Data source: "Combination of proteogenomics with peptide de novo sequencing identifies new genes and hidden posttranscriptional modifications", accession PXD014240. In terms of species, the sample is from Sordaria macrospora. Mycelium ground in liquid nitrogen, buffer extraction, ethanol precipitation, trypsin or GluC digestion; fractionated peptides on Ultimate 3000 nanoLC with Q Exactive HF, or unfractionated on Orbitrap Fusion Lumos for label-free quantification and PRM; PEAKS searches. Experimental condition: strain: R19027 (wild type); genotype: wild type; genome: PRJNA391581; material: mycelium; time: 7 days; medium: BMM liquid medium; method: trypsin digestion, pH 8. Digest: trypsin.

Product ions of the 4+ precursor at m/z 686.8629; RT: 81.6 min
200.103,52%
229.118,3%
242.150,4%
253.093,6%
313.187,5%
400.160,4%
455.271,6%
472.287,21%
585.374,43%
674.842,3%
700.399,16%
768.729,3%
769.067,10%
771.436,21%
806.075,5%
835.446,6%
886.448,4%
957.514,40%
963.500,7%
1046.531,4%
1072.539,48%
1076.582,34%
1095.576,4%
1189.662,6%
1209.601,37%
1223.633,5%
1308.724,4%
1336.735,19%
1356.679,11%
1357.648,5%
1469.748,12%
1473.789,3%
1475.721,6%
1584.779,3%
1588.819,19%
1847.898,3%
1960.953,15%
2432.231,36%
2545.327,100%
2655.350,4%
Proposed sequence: AQLQGRPGPAALDIFHDWADLPISR
Confidence in the match: 99%
PTMs: none | Chemical formula: C124H190N36O35 | Theoretical neutral mass: 2743.4194 Da | Precursor mass error: +1.1 ppm | Share of listed intensity explained: 74% | Cleavages seen: 13 of 24 | Source protein: GS1 protein (SMACR_03751, A0A8S8ZME0) | Protein's organism: Sordaria macrospora | Precursor neutral mass: 2743.422 Da | Order taken from the database: A1-Q2, G5-L12, P22-R25
Peak assignments: 200.103 (b2) | 229.118 (internal-LD) | 242.150 (internal-QL) | 253.093 (internal-HD) | 313.187 (b3) | 400.160 (internal-FHD) | 455.271 (internal-LQGR) | 472.287 (y4) | 585.374 (y5) | 700.399 (y6) | 768.729 (y21 3+) | 771.436 (y7) | 957.514 (y8) | 1072.539 (y9) | 1209.601 (y10) | 1356.679 (y11) | 1469.748 (y12) | 1584.779 (y13) | 2432.231 (y22) | 2545.327 (y23)